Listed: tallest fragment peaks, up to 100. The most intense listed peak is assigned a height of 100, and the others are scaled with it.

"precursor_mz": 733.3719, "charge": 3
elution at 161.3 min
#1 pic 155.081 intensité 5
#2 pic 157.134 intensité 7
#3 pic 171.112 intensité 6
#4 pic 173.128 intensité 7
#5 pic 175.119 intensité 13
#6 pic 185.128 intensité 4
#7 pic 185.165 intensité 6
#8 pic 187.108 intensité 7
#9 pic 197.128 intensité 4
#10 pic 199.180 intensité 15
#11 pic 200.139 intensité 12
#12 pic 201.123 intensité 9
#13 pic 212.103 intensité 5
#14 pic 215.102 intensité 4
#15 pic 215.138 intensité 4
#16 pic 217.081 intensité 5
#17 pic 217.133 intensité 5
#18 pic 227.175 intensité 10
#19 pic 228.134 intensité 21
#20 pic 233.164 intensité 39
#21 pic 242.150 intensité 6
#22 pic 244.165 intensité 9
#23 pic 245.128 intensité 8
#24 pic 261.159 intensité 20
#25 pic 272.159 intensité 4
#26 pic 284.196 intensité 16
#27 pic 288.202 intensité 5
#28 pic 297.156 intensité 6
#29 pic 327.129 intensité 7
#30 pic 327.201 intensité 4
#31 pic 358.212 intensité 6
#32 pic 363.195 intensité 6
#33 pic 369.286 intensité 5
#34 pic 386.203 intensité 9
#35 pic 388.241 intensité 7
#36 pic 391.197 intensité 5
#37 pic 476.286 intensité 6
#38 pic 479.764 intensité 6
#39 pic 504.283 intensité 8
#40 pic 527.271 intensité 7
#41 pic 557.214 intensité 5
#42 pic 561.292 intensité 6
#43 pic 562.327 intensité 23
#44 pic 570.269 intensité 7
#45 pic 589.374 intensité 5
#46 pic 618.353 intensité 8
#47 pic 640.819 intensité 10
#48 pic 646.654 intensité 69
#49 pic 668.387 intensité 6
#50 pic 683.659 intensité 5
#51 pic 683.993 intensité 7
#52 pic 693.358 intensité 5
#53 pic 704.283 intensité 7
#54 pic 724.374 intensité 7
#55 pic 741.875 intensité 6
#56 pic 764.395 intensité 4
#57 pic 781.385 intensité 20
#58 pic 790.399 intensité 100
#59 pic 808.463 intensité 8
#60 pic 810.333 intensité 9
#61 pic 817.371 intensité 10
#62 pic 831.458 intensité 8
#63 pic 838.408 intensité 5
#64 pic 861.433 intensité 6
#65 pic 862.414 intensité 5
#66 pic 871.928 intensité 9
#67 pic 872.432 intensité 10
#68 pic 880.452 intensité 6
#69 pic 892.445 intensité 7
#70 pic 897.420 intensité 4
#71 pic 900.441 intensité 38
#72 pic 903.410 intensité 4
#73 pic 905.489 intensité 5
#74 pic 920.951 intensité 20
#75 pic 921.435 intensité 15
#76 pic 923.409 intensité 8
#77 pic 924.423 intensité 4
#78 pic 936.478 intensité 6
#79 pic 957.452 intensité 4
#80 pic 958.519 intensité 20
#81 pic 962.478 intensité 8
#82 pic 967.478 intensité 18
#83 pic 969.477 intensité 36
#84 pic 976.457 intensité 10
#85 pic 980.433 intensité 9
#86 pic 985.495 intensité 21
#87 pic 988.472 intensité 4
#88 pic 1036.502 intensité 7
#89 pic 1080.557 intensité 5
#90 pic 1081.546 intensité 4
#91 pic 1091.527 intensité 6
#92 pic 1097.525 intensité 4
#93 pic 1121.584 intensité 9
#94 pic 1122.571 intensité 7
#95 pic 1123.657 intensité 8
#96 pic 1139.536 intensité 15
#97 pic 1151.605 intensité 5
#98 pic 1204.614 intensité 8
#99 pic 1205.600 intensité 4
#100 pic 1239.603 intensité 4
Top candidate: IFPGGDTEFLYPKDGVVSEK
P(correct): 90%
Error: -0.2 ppm | Intensity explained: 24% | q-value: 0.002 | Neutral mass: 2197.094 Da | Residues whose order the peaks leave open: I1-F2, G5-E8, F9-L10, P12-K20
Ions assigned:
233.164 a2
261.159 b2
272.159 y5-H2O^2
358.212 b3
479.764 y9^2
561.292 y10^2
646.654 y18^3
817.371 b8
892.445 y16^2
920.951 y17^2
958.519 y9
969.477 y18^2
1121.584 y10

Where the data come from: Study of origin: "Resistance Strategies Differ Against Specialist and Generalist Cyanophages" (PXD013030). The sample: organism: Synechococcus; treatment: cyanophage infection. Proteolysis was carried out with trypsin. Acquired on Q Exactive with HCD.